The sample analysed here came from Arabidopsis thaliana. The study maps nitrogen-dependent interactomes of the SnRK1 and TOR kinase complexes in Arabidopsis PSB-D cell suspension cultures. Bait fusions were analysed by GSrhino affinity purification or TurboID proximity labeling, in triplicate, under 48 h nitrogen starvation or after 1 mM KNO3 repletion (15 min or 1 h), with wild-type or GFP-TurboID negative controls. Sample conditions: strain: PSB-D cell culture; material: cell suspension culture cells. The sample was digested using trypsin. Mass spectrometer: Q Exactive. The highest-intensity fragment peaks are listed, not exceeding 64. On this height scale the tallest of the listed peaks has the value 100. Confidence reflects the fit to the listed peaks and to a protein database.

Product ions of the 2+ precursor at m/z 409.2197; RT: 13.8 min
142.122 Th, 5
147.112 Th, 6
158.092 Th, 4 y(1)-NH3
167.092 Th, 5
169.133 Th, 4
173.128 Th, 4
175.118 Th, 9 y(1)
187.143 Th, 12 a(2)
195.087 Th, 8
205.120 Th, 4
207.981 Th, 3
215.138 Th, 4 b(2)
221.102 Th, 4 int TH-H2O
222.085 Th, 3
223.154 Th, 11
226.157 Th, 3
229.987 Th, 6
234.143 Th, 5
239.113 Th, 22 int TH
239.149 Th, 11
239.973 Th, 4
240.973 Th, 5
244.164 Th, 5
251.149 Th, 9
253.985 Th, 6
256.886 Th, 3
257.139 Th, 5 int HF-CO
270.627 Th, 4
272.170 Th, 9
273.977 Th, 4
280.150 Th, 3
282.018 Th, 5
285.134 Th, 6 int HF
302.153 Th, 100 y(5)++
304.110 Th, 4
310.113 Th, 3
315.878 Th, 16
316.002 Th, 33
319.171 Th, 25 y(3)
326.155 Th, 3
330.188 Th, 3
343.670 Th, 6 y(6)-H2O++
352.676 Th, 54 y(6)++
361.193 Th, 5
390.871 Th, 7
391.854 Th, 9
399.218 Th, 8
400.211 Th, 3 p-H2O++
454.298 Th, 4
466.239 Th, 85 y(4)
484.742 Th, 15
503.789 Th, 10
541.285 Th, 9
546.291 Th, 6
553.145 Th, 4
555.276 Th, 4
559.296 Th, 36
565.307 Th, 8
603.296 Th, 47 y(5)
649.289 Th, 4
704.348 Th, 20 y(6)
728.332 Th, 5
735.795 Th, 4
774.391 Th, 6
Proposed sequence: ITHFSGR - 0.98
Elemental formula: C36H56N12O10; Calculated monoisotopic mass: 816.4242 Da; Error: +0.7 ppm; Explained intensity: 54%; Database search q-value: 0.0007; Order taken from the database: S5-G6